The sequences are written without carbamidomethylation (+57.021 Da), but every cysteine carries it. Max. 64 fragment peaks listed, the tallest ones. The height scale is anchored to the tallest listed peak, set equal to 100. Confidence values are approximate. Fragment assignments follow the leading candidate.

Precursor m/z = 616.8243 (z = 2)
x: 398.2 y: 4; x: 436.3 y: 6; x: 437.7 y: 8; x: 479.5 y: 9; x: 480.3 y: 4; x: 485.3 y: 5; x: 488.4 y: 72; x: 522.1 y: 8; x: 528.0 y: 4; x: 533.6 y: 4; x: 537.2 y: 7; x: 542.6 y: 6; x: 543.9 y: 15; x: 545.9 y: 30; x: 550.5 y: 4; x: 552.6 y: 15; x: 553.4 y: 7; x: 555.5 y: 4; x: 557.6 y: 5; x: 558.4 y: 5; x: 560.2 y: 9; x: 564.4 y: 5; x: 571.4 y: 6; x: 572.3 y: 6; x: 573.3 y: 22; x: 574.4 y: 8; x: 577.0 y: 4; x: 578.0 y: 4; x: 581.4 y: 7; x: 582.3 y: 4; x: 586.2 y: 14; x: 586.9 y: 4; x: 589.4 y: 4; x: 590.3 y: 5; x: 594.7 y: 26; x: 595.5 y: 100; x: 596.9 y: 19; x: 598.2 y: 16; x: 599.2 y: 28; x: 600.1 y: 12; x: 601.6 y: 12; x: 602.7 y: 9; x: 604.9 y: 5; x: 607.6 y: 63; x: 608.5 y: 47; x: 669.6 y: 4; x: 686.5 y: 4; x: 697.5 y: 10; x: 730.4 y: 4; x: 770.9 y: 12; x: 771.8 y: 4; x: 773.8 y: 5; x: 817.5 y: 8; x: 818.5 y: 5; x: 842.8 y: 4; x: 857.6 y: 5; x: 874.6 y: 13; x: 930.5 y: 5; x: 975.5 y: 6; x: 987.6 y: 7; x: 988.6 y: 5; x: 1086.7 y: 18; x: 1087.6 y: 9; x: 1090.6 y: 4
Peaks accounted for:
mz,ion
686.5,y6
874.6,y8
975.5,y9
488.4,y9^2
1090.6,y10
545.9,y10^2
930.5,b8
987.6,b9
1086.7,b10
543.9,b10^2
555.5,y5-NH3
669.6,y6-NH3
857.6,y8-NH3
479.5,y9-H2O^2
817.5,y7 or b7
607.6,p-H2O^2
988.6,b9 M+1
1087.6,b10 M+1
Potential peptides:
* (+43.01)-VDTGMNRLGVK	85%
* none of these	15%
Elemental formula: C50H89N17O17S
Calculated monoisotopic mass: 1231.6343 Da
Error: -0.2 ppm
Share of listed intensity explained: 35%
Backbone bonds with an ion: 7 of 10
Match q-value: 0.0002
From protein: Alanine racemase 1 (alr1, P10725)
Organism: Bacillus subtilis
Neutral mass: 1231.634 Da
Order not shown by the fragments: G4-M5, N6-L8

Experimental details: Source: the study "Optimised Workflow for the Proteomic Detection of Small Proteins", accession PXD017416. The sample analysed here came from Bacillus subtilis subsp. subtilis str. 168. Conditions of this sample: strain: 168 trp+; material: cells; extract: Lys-C digest; method: LTQ Orbitrap Elite, CID. Fragmentation method: CID. Expect fragment mass errors of up to 0.5 m/z.